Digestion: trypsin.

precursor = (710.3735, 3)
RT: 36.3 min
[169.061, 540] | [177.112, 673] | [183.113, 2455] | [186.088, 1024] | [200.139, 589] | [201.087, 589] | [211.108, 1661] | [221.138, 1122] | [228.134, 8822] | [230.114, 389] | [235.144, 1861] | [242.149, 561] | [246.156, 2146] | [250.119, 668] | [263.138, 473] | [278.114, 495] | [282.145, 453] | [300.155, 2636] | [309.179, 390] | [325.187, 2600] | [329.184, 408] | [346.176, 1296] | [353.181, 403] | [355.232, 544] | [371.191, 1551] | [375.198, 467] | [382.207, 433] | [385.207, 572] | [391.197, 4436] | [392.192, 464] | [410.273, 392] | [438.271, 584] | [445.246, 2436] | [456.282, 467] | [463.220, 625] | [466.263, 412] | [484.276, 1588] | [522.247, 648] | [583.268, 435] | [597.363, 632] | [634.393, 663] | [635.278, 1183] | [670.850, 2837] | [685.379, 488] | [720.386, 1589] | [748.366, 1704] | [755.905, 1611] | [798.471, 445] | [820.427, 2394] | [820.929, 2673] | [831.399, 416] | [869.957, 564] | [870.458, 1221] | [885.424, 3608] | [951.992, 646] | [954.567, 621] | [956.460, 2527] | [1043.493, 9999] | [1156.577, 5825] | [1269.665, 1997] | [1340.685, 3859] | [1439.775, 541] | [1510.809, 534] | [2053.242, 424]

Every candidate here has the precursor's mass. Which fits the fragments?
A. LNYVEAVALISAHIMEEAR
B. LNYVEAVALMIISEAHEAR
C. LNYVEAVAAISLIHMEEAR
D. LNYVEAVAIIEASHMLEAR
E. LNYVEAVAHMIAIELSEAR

Selected: A, LNYVEAVALISAHIMEEAR.

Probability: 99%
Ions assigned:
200.139,a2
201.087,int EA
211.108,b2-NH3
228.134,b2
235.144,int YV-CO
242.149,int AVA
246.156,y2
250.119,int NY-CO
263.138,int YV
278.114,int NY
282.145,int VEA-H2O
300.155,int VEA
355.232,int AVAL
371.191,int EAVA
375.198,y3
391.197,b3
463.220,int YVEA
522.247,y9(2+)
635.278,y5
670.850,y12(2+)
720.386,y13(2+)
748.366,y6
755.905,y14(2+)
820.427,y15(2+)
820.929,y15(2+) iso1
869.957,y16(2+)
885.424,y7
956.460,y8
1043.493,y9
1156.577,y10
1269.665,y11
1439.775,y13
1510.809,y14